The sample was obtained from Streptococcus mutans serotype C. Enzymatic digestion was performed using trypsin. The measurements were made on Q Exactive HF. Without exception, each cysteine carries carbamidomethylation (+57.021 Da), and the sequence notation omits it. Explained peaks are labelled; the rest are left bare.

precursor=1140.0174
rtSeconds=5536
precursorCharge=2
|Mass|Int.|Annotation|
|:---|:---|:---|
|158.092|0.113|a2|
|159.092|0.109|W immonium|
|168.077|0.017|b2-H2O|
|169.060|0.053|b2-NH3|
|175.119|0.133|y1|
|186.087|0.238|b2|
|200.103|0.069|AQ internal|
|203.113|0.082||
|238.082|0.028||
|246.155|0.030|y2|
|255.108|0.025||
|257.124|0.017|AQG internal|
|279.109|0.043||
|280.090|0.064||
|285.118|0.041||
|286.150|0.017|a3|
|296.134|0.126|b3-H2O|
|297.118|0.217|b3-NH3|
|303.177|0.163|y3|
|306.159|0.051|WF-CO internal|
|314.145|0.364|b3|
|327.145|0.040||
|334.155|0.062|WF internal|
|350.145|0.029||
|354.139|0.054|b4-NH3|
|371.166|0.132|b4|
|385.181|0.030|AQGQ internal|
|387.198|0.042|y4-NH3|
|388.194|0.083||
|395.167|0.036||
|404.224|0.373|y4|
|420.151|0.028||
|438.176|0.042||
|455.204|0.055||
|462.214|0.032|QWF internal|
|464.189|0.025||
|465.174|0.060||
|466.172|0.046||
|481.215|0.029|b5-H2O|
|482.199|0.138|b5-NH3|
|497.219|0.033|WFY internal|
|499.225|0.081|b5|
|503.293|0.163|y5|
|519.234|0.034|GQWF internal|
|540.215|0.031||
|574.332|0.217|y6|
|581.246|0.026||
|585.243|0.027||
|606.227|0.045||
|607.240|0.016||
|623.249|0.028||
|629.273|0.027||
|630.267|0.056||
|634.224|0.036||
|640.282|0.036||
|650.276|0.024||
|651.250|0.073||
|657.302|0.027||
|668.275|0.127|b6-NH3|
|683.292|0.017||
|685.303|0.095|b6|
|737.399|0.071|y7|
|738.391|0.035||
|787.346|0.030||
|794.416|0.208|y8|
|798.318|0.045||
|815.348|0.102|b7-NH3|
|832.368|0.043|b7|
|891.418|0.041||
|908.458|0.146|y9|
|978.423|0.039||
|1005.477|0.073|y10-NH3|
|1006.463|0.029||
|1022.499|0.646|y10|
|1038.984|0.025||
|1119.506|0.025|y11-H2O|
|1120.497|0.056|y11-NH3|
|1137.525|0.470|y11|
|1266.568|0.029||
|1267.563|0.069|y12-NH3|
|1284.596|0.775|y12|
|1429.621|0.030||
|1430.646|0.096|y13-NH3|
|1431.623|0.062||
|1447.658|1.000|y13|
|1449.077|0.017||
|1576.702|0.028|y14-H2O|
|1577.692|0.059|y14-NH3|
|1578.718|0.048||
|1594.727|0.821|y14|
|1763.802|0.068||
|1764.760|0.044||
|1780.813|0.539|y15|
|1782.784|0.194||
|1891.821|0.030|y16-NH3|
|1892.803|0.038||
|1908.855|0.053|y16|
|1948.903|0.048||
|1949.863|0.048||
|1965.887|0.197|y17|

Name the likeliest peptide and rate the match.
NAQGQWFYFDNNGYAVTGAR
Estimated confidence: 99%

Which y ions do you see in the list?
y1, y2, y3, y4, y5, y6, y7, y8, y9, y10, y11, y12, y13, y14, y15, y16 and y17.